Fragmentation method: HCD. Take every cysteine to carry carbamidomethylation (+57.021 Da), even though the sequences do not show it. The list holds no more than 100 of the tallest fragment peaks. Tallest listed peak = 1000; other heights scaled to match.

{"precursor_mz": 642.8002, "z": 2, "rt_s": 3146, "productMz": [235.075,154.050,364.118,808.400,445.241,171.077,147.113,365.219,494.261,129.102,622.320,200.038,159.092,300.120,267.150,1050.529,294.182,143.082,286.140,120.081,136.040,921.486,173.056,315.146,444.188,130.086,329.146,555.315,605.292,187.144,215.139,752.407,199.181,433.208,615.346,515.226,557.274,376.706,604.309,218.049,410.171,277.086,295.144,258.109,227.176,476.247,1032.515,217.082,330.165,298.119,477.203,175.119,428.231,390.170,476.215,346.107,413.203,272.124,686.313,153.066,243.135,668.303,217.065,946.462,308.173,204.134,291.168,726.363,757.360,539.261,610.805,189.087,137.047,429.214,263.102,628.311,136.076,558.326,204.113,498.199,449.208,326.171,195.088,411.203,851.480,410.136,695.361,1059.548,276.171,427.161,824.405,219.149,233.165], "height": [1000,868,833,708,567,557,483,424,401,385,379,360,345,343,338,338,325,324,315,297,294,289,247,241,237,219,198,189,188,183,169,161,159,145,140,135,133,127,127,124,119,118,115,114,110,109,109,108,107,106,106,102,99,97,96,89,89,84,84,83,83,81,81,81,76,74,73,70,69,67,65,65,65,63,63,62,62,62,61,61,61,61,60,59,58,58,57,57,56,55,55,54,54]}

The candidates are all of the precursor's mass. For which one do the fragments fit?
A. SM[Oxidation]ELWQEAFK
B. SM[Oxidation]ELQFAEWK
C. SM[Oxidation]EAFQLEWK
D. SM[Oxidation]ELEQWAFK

Option: A; peptide: SM[Oxidation]ELWQEAFK.

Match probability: 0.99
Labelled peaks:
* 120.081 = F immonium
* 129.102 = y1-H2O
* 130.086 = y1-NH3
* 147.113 = y1
* 159.092 = W immonium
* 171.077 = b2-CH4SO
* 217.065 = b2-H2O
* 235.075 = b2
* 276.171 = y2-H2O
* 294.182 = y2
* 300.120 = b3-CH4SO
* 329.146 = internal-QEA
* 346.107 = b3-H2O
* 364.118 = b3
* 365.219 = y3
* 390.170 = internal-M[Oxidation]EL
* 411.203 = internal-ELW-H2O
* 413.203 = b4-CH4SO
* 428.231 = internal-LWQ
* 429.214 = internal-ELW
* 444.188 = internal-WQE
* 449.208 = a4
* 476.215 = internal-QEAF
* 476.247 = y4-H2O
* 477.203 = b4
* 494.261 = y4
* 515.226 = internal-WQEA
* 557.274 = internal-ELWQ
* 604.309 = y5-H2O
* 605.292 = y5-NH3
* 610.805 = precursor-CH4SO^2
* 622.320 = y5
* 808.400 = y6
* 921.486 = y7
* 1032.515 = y8-H2O
* 1050.529 = y8